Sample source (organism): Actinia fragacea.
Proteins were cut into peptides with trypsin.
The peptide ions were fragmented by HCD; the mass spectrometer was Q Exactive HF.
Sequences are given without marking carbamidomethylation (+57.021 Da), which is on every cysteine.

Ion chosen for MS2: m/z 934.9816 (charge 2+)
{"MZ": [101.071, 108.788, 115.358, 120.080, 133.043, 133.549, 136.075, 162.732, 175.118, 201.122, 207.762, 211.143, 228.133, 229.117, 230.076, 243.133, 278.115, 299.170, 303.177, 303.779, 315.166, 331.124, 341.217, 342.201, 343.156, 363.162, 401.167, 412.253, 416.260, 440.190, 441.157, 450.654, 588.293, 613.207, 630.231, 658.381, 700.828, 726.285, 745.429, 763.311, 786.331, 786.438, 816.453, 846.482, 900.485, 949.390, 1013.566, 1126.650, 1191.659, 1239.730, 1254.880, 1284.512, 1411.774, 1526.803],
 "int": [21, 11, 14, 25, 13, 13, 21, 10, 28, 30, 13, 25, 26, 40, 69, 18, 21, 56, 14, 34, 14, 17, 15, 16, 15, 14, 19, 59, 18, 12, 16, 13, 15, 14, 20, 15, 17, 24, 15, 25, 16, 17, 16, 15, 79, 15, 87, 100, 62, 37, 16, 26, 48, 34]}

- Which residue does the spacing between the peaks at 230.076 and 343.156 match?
  The match is leucine or isoleucine (L/I): gap 113.080, residue mass 113.084.

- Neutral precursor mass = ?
  M = (m/z − 1.00728) × 2 = 1867.949 Da.

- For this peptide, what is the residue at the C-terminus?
  R, arginine.

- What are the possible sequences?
  DNLDGDILLNQELLQR
Certainty: 99%

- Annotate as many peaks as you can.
  m/z 1126.650: y9
m/z 1013.566: y8
m/z 900.485: y7
m/z 230.076: b2
m/z 1411.774: y12
m/z 229.117: int. LD
m/z 1239.730: y10
m/z 1526.803: y13
m/z 201.122: int. LD-28
m/z 175.118: y1
m/z 228.133: int. NL
m/z 726.285: b7-17
m/z 101.071: imm Q
m/z 630.231: b6
m/z 401.167: int. LDGD
m/z 416.260: y3
m/z 243.133: int. EL
m/z 786.438: y6
m/z 441.157: b4-17
m/z 342.201: int. DIL
m/z 658.381: y5
m/z 341.217: int. LLN
m/z 343.156: b3
m/z 303.177: y2
m/z 613.207: b6-17
m/z 315.166: a3

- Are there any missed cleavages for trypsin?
  Missed sites: 0.

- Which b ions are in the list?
  b2, b3 and b6.

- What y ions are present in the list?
  y1, y2, y3, y5, y6, y7, y8, y9, y10, y12 and y13.